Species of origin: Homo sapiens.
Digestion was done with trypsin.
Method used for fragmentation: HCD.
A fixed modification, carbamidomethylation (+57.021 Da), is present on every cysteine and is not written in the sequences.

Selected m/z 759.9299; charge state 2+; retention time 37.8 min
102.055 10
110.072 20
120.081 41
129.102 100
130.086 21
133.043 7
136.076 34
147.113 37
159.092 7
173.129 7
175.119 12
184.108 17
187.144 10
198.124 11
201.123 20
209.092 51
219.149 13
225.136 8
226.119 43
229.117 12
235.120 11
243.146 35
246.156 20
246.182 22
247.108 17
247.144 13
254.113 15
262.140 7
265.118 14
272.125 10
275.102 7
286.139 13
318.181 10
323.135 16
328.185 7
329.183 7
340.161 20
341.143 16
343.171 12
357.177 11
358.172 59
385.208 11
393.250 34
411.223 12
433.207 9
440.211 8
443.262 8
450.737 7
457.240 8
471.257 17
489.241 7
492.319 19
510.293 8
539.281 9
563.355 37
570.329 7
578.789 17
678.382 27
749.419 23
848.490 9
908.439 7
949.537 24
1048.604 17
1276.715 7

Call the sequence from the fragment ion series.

The uncharged mass of the precursor at m/z 759.9299 (2+) is 1517.845 Da.

y series | from C-terminus | start H2O + H+ (19.018):
y1 147.113: +128.095 = K
y2 246.182: +99.069 = V
y3 393.250: +147.068 = F
y4 492.319: +99.069 = V
y5 563.355: +71.036 = A
y6 678.382: +115.027 = maybe D
y7 749.419: +71.037 = A
y8 848.490: +99.071 = V
y9 949.537: +101.047 = T
y10 1048.604: +99.067 = V
y12 1276.715: +228.111 = possibly D + L/I, or E + V, or M + P (order not shown)
What is left from the last y ion to MH+: 242.14 = possibly E + L/I, or K + N (order not shown)

b series | from N-terminus | start H+ (1.007):
b2 243.146: +242.139 = possibly E + L/I, or K + N (order not shown)
b3 358.172: +115.026 = D
b4 471.257: +113.085 = L/I
b5 570.329: +99.072 = V

The steps fix (242.139 Da)DLVTVA(115.027 Da)AVFVK, where a mass stands for residues that they leave open. Read L as L or I.

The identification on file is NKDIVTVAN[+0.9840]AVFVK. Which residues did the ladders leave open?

- NK: calculated 242.138, observed 242.139
- N[+0.9840]: calculated 115.027, observed 115.027
The whole peptide comes to 1517.845 Da, against 1517.845 measured.

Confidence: 99%
Explained peaks: 147.113 (y1 +K), 246.182 (y2 +V), 393.250 (y3 +F), 492.319 (y4 +V), 563.355 (y5 +A), 678.382 (y6 +N[+0.9840]), 749.419 (y7 +A), 848.490 (y8 +V), 949.537 (y9 +T), 1048.604 (y10 +V), 1276.715 (y12 +DI), 243.146 (b2 +NK), 358.172 (b3 +D), 471.257 (b4 +I), 570.329 (b5 +V), 129.102 (y1-H2O), 130.086 (y1-NH3), 225.136 (b2-H2O), 226.119 (b2-NH3), 340.161 (b3-H2O), 341.143 (b3-NH3), 443.262 (a4), 173.129 (int(VT-CO)), 201.123 (int(VT)), 219.149 (int(VF-CO)), 229.117 (int(DI)), 247.144 (int(VF)), 286.139 (int(VAN[+0.9840])), 318.181 (int(AVF)), 328.185 (int(DIV)), 357.177 (int(VAN[+0.9840]A)), 433.207 (int(N[+0.9840]AVF)), 120.081 (immonium F)